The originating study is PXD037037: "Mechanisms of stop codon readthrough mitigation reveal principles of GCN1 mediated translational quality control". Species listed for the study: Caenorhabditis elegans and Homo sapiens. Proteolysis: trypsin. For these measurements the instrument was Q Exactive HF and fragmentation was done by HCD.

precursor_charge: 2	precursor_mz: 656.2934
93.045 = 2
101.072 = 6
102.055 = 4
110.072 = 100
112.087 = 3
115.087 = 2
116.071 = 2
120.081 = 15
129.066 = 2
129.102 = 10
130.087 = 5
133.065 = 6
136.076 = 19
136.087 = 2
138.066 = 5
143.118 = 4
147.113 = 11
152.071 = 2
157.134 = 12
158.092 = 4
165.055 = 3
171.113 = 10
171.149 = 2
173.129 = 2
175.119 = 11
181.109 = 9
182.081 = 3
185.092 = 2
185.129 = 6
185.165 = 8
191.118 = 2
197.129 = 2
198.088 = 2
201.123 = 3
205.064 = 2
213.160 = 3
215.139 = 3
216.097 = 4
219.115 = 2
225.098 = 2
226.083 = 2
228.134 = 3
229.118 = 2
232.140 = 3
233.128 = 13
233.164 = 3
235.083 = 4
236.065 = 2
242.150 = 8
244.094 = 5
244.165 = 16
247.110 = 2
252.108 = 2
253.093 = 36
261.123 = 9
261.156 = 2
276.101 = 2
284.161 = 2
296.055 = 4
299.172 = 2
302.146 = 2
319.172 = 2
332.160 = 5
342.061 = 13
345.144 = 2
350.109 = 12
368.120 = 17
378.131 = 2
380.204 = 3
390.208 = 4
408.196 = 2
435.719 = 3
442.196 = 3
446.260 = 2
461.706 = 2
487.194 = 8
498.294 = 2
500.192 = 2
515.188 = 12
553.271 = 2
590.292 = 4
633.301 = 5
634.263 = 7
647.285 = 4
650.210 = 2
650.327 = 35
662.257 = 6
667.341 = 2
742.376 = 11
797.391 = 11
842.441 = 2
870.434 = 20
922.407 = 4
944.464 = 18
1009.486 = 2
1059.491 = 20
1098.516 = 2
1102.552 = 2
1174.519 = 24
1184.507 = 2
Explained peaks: y1 +R 175.12, y2 +G 232.14, y3 +S 319.17, y4 +A 390.21, y5 +Y 553.27, y6 +P 650.33, y7 +F 797.39, y8 +F 944.46, y9 +D 1059.49, y10 +D 1174.52, b2 +HD 253.09, b3 +D 368.12, b4 +F 515.19, b5 +F 662.26, y1-NH3 158.09, y3-NH3 302.15, y6-NH3 633.30, b2-H2O 235.08, b3-H2O 350.11, a2 225.10, a4 487.19, a5 634.26, precursor-H2O^2 647.29, ASG-H2O internal 198.09, ASG internal 216.10, PY-CO internal 233.13, PY internal 261.12, PYA internal 332.16, DDF internal 378.13, Imm-H 110.07, Imm-R-NH3 112.09, Imm-F 120.08, Imm-Y 136.08
Rank 1: HDDFFPYASGR, secure
Elemental formula: C60H78N16O18
Calculated mass: 1310.5680 Da
Error: +3.2 ppm
Cleavages seen: 10 of 10